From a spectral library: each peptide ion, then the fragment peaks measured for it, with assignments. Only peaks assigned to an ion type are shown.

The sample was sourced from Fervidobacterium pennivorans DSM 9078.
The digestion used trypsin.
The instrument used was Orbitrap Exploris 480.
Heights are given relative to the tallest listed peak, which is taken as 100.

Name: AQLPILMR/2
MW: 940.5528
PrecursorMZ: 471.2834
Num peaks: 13
175.119 33 y1+
183.076 30 b2-NH3+
183.149 18 internal LP-CO
200.103 91 b2+
211.144 14 internal LP
313.188 6 b3+
315.195 13 y5++
324.229 7 internal LPI
419.243 8 y3+
532.328 7 y4+
612.351 6 y5-NH3+
629.379 100 y5+
742.463 39 y6+
Posterior probability: 0.99

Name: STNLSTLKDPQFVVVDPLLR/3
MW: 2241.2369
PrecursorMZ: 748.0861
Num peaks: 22
120.081 52 Imm-F
161.092 10 a2+
175.119 14 y1+
183.149 40 internal PL-CO
187.144 19 internal TL-CO
189.087 8 b2+
211.144 21 internal PL
215.139 8 internal TL
226.118 10 internal PQ
228.135 9 internal NL
247.143 9 internal FV
285.118 9 b3-H2O+
303.129 17 b3+
416.214 8 b4+
498.340 100 y4+
613.367 15 y5+
712.436 36 y6+
811.506 51 y7+
910.575 20 y8+
960.497 14 b9+
1057.637 18 y9+
1185.610 12 b11+
Posterior probability: 0.99